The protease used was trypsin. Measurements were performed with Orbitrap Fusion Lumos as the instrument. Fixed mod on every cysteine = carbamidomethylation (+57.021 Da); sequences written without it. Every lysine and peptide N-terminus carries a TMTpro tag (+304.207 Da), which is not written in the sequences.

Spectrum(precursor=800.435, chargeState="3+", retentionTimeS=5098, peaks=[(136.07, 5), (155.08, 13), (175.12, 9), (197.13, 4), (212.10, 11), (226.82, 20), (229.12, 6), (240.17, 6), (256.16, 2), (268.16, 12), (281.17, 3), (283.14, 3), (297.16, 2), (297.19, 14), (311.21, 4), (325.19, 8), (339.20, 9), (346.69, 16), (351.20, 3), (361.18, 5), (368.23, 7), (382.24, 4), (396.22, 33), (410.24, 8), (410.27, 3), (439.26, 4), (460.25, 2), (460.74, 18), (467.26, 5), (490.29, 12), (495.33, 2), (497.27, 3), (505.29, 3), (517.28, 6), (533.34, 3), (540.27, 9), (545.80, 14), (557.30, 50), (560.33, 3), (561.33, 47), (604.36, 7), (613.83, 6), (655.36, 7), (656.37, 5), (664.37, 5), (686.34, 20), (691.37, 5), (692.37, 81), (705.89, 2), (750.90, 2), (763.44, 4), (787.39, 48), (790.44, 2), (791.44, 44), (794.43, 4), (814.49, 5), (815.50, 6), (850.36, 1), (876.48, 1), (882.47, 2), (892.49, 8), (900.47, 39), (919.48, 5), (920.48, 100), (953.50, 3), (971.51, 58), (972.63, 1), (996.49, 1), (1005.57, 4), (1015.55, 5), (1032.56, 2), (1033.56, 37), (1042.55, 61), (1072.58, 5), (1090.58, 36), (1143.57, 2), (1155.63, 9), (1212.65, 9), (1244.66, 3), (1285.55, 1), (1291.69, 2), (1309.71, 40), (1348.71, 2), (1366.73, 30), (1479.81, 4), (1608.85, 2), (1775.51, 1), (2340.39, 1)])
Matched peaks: 175.12 = y1; 361.18 = y3; 460.25 = y4; 557.30 = y5; 686.34 = y6; 787.39 = y7; 900.47 = y8; 971.51 = y9; 1042.55 = y10; 1155.63 = y11; 1212.65 = y12; 1309.71 = y13; 655.36 = y13²⁺; 1366.73 = y14; 1479.81 = y15; 1608.85 = y16; 490.29 = b2; 561.33 = b3; 692.37 = b4; 791.44 = b5; 920.48 = b6; 1033.56 = b7; 1090.58 = b8; 1244.66 = b10; 540.27 = y5-NH3; 882.47 = y8-H2O; 953.50 = y9-H2O; 1291.69 = y13-H2O; 1348.71 = y14-H2O; 1015.55 = b7-H2O; 1072.58 = b8-H2O; 533.34 = a3; 664.37 = a4; 763.44 = a5; 892.49 = a6; 1005.57 = a7; 794.43 = prec-H2O³⁺; 155.08 = internal GP; 197.13 = internal PV; 212.10 = internal GPG; 229.12 = internal VE; 256.16 = internal LAA; 268.16 = internal IGP; 325.19 = internal IGPG; 339.20 = internal PGLA; 410.24 = internal PGLAA
What it could be:
  GQAMVEIGPGLAALTEPVGER, very strong
Mods: only the fixed ones | Calculated monoisotopic mass: 2398.2851 Da | Matched intensity: 79% | Cleavages seen: 18 of 20 | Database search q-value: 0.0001